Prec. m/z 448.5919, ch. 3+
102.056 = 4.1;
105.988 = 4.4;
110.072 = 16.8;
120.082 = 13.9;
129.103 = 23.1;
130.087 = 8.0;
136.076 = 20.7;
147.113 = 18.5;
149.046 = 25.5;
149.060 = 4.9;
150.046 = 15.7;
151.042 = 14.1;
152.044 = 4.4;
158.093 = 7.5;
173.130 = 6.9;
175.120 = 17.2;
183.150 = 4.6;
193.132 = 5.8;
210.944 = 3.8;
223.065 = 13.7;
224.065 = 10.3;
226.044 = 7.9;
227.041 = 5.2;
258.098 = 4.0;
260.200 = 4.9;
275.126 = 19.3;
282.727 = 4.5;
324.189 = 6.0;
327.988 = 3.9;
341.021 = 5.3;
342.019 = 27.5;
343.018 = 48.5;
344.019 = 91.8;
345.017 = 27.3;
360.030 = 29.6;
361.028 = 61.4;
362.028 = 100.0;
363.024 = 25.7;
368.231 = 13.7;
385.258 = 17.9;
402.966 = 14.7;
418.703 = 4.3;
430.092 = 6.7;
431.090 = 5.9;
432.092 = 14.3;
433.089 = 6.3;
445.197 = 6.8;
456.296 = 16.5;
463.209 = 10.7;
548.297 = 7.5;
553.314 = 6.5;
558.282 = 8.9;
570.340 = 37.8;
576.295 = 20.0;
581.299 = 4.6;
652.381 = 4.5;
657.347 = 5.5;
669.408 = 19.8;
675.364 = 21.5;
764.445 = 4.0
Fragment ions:
175.120	y1
385.258	y3
193.132	y3++
456.296	y4
570.340	y5
669.408	y6
275.126	b2
463.209	b4
576.295	b5
675.364	b6
158.093	y1-NH3
368.231	y3-NH3
553.314	y5-NH3
652.381	y6-NH3
445.197	b4-H2O
558.282	b5-H2O
657.347	b6-H2O
548.297	a5
110.072	H immonium
Putative IDs: {"HHTSLVVNAPIR": 0.99}
Elemental formula: C59H98N20O16 | Mass error: +5.1 ppm | Bond coverage: 8 of 11 | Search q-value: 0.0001 | Protein's organism: Saccharomyces cerevisiae | Precursor neutral mass: 1342.754 Da

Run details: Sample organism: Saccharomyces cerevisiae. Experimental condition: material: mitochondria; genotype: fmp40 deletion; method: Orbitrap Exploris 480, DDA positive mode. Digestion enzyme: trypsin. The technique used to fragment the peptides was HCD.